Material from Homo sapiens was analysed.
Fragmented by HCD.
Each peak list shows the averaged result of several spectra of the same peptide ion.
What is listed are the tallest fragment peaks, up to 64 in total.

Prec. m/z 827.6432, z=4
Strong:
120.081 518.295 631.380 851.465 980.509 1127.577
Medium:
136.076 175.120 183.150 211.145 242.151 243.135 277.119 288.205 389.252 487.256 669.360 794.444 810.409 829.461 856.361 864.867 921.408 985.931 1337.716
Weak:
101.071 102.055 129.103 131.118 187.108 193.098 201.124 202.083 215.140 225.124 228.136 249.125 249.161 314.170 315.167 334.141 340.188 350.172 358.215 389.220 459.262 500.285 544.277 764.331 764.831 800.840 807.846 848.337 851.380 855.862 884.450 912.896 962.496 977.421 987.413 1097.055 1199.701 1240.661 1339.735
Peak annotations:
mz,ion
851.465,y7
518.295,y4
120.081,F immonium
980.509,y8
631.380,y5
1127.577,y9
183.150,int(PL-CO)
794.444,y6
136.076,Y immonium
242.151,b2
211.145,int(PL)
175.120,y1
669.360,y11^2+
389.252,y3
277.119,int(FE)
1337.716,y11
921.408,b14^2+
864.867,b13^2+
288.205,y2
487.256,int(EPLF)
856.361,b13-NH3^2+
985.931,b15^2+
243.135,int(LE)
102.055,E immonium
358.215,int(PLF)
389.220,b3
249.125,int(FE-CO)
215.140,int(TL)
544.277,int(PLFEG)
225.124,b2-NH3
334.141,int(FEG)
912.896,b14-NH3^2+
1240.661,y10
764.831,b11^2+ isotope
977.421,b15-NH3^2+
764.331,b11^2+
202.083,int(SN)
340.188,int(LEP)
962.496,y8-H2O
855.862,b13-H2O^2+
807.846,b12^2+
228.136,int(NL)
315.167,int(SNL)
101.071,Q immonium
500.285,y4-H2O
Top hit: LQFYQNREC(cam)C(cam)QSNLEPLFEGYIETLR
Confidence in the match: 0.99
Chemical formula: C145H219N39O46S2; Stretches of unproven order: L1-Q2, Y4-Q11